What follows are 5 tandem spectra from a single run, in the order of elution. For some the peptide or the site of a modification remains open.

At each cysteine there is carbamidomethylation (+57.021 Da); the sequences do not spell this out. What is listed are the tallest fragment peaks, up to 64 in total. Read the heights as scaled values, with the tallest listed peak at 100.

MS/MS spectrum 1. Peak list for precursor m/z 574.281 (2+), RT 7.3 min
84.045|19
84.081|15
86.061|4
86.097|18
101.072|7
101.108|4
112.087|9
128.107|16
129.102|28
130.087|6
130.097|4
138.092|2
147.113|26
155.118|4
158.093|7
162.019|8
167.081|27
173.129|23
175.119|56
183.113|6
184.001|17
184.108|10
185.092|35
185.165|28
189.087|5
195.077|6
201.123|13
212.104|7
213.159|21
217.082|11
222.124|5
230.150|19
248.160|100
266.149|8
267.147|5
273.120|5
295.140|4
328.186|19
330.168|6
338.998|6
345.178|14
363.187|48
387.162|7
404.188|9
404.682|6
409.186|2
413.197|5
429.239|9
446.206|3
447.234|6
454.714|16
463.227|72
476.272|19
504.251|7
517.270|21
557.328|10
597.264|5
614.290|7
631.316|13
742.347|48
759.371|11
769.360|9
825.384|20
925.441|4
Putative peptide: no confident match
Neutral mass: 1146.547 Da

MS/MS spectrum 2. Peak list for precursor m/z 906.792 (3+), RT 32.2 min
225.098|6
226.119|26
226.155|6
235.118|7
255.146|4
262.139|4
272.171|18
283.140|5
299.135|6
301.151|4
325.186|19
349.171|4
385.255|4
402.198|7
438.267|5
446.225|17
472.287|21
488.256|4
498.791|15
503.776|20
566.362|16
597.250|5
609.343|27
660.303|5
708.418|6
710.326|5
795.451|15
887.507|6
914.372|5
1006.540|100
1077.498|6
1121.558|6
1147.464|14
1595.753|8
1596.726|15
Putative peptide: KPQVLPHSHVEEDTDPNSVHSIPR
Chance of being right: 99%
Other possibilities: none in contention
Chemical formula: C117H184N36O39
Organism: Homo sapiens
Neutral mass: 2717.354 Da
Residues whose order the peaks leave open: K1-P2, Q3-L5, P6-S8, H9-V10, E11-T14, P16-N17, P23-R24
Ion assignments: y_2+ 272.171, y_3+ 385.255, y_4+ 472.287, y_5+ 609.343, y_6+ 708.418, y_7+ 795.451, y_9+ 1006.540, y_9++ 503.776, y_10+ 1121.558, y_14+ 1595.753, b_2+ 226.155, b_5+ 566.362, b_8+ 887.507, y_2-NH3+ 255.146, internal HS 225.098, internal PQ 226.119, internal PH 235.118, internal NSV-H2O 283.140, internal PNS 299.135, internal NSV 301.151, internal PQV 325.186, internal PQVL 438.267

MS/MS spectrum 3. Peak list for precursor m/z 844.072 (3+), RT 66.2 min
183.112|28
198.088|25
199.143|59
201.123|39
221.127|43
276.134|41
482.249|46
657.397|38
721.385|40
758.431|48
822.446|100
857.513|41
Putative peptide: VVTFCDYAYNTFQVTTGGM(+15.99)VLK
Chance of being right: 60%
Other possibilities: none in contention
Neutral mass: 2529.194 Da
Ion assignments: y_7+ 721.385, y_8+ 822.446, b_2+ 199.143, y_7-CH4SO+ 657.397, y_9-CH4SO+ 857.513

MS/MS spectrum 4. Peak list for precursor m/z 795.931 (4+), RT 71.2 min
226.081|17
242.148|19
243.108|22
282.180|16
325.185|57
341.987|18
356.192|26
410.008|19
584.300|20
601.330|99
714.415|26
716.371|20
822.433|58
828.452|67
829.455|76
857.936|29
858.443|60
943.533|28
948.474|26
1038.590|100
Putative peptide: not identified
Neutral mass: 3179.695 Da

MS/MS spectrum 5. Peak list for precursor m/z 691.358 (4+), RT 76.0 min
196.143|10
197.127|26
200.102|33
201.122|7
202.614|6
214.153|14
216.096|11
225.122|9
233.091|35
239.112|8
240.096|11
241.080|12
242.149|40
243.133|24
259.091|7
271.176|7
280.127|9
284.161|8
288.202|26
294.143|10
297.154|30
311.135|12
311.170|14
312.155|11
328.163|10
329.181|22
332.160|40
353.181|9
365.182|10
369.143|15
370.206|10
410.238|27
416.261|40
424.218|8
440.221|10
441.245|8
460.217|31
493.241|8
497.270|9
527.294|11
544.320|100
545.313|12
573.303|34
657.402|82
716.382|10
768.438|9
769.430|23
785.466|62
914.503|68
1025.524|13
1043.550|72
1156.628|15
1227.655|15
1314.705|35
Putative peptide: unidentified
Neutral mass: 2761.403 Da

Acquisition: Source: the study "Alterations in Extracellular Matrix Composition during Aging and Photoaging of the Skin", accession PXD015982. Sample species: Homo sapiens. The study examines how intrinsic aging and photoaging change the proteomic composition of the human dermal extracellular matrix. Skin from six donors in two groups (likely young and aged) was sampled at the hip, the inner arm (sun-protected) and the forearm (sun-exposed). Each sample was split into sequential cellular, soluble ECM and insoluble ECM fractions, which were analysed separately. Experimental condition: material: skin, forearm (sun-exposed). Enzymatic digestion was performed using trypsin. Data acquired on LTQ Orbitrap Velos.